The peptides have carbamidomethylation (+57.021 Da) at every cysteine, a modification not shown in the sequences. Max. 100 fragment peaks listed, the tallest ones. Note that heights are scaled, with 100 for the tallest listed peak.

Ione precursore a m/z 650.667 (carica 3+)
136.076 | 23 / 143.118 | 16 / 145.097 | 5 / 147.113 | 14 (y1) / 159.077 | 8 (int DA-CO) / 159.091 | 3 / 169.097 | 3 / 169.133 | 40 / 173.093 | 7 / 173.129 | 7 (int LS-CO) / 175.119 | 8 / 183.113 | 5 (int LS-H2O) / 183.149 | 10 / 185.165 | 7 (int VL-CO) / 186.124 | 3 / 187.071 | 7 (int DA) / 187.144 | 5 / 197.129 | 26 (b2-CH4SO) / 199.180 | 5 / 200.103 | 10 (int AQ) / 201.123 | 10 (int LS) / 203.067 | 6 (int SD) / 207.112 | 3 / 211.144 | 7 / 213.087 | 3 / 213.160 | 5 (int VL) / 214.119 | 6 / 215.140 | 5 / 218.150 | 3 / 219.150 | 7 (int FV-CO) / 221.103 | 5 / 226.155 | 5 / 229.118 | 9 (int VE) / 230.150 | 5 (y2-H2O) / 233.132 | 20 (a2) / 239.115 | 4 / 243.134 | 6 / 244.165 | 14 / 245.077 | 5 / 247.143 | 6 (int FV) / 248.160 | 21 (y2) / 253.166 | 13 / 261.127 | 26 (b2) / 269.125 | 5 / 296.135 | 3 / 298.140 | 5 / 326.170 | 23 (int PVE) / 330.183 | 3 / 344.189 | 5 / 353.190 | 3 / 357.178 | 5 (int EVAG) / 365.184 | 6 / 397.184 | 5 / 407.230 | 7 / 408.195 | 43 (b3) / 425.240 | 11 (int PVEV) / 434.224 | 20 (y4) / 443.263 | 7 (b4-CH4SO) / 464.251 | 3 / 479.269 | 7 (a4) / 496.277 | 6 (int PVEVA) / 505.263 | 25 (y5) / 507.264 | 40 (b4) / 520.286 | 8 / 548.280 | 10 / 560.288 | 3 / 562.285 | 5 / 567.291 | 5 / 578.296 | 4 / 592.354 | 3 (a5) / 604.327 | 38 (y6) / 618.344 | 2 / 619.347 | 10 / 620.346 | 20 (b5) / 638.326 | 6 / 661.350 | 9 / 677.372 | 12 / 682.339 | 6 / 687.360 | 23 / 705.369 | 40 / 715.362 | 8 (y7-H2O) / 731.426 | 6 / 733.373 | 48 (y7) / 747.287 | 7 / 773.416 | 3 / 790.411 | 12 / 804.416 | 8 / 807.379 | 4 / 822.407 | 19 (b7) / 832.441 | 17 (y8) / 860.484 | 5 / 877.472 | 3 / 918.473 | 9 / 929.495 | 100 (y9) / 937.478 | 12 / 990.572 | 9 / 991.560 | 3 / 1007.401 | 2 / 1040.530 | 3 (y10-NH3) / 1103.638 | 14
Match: M[Oxidation]LFVLSDAQPVEVAGETK - confident
Modifications: oxidation on M1
Elemental formula: C86H140N20O29S
Calculated monoisotopic mass: 1948.9816 Da
Cleavages seen: 13 of 17
Order taken from the database: M1-L2, S6-D7, A8-Q9, G15-E16

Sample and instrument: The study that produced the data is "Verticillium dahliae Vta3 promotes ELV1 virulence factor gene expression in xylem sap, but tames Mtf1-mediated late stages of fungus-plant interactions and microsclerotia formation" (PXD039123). Species: Verticillium dahliae JR2. Protease: trypsin. Spectra were acquired on Q Exactive HF. These are deconvoluted peaks, so an ion of higher charge, the precursor included, can appear at its 1+ m/z.